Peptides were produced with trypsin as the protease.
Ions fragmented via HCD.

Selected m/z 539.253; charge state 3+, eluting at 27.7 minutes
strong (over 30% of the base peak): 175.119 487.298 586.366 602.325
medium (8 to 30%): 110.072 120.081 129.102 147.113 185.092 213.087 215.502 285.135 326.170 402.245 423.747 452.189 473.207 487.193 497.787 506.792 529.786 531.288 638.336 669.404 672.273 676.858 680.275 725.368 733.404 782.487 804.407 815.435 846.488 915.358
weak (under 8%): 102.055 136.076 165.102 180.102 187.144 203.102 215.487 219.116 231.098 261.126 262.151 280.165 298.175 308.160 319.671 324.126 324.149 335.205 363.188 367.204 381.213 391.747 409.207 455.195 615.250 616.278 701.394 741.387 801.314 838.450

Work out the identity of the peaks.
y5 at 602.33, y1 at 175.12, immonium F at 120.08, y4 at 531.29, immonium H at 110.07, y3 at 402.25, b8 at 915.36, b6 at 672.27, b4 at 487.19, y7 at 815.44, b2 at 285.14, b7 at 801.31, immonium E at 102.06, y6 at 701.39, b5 at 615.25

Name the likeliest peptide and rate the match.
HFSDQGENVAEINR
Confidence: 99%